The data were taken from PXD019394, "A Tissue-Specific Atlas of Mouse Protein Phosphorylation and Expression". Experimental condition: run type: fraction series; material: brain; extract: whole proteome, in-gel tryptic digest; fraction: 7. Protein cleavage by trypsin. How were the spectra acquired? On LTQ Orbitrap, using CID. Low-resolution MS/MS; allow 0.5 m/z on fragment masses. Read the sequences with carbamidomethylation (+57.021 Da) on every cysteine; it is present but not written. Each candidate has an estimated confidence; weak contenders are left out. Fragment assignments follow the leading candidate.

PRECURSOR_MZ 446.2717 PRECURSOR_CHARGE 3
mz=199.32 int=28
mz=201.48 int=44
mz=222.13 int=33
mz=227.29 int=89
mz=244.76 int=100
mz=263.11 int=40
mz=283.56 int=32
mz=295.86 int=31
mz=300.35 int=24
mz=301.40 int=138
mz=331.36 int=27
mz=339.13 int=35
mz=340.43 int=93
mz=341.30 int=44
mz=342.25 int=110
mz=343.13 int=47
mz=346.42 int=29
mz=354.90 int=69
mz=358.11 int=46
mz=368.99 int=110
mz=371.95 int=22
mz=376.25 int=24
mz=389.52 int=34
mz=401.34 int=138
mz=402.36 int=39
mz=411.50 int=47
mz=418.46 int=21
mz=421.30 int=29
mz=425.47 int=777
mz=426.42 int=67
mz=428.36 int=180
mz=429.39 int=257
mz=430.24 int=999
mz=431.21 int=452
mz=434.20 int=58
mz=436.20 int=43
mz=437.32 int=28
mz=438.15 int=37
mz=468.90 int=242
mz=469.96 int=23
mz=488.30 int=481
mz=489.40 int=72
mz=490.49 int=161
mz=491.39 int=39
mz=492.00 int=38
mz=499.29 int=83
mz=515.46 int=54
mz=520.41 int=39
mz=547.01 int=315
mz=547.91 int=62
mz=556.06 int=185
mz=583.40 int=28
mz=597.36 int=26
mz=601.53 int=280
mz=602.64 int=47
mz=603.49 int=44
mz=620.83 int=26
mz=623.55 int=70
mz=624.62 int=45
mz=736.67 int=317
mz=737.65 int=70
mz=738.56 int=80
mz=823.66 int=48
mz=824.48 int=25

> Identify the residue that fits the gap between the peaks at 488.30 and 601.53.
The step is 113.23; leucine or isoleucine (L/I) has residue mass 113.08 and matches it.

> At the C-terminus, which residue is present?
Arginine (R).

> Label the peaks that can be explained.
199.32 a2
227.29 b2
244.76 y4(2+)
301.40 y5(2+)
340.43 b3
368.99 b6(2+)
401.34 y3
402.36 y3 M+1
425.47 b7(2+)
468.90 b8(2+)
488.30 y4
489.40 y4 M+1
490.49 y8-18(2+)
499.29 y8(2+)
547.01 y9-18(2+)
556.06 y9(2+)
601.53 y5
602.64 y5 M+1
623.55 b5
736.67 b6
737.65 b6 M+1

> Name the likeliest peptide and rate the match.
ILIPWLLSPER - secure

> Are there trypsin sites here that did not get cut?
None.

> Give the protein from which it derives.
Atlastin-1 (Atl1, Q8BH66), residues 299 to 309.

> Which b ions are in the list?
b2, b3, b5, b6, b7 and b8.